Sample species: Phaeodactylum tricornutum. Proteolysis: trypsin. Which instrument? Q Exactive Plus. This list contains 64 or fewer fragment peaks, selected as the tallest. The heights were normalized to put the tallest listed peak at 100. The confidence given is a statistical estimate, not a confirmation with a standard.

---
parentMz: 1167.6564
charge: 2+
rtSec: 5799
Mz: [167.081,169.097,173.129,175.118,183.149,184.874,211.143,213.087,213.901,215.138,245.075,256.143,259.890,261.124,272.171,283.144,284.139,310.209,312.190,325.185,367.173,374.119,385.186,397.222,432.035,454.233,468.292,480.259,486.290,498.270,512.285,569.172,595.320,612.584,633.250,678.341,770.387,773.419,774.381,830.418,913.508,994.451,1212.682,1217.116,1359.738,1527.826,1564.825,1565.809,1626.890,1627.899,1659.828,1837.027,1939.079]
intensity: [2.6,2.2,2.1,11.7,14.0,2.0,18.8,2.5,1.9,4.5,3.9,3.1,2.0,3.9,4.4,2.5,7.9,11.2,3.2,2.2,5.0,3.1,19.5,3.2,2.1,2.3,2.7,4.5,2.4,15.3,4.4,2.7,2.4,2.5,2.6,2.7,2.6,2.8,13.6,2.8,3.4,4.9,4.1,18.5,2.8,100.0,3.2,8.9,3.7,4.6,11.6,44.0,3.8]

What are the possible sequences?
LPWTPLVPAFGLEQFGLPVPR
Match confidence: 99%
Alternatives: none

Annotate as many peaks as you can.
1527.826 y14 | 1837.027 y17 | 385.186 internal PWT | 211.143 b2 | 498.270 b4 | 183.149 a2 | 175.118 y1 | 310.209 internal PLV | 284.139 internal PW | 367.173 internal PWT-18 | 1627.899 y15+i | 480.259 b4-18 | 272.171 y2 | 1212.682 y11 | 1626.890 y15 | 397.222 b3 | 312.190 internal TPL | 256.143 internal PW-28 | 1359.738 y12 | 468.292 y4 | 595.320 b5 | 169.097 internal PA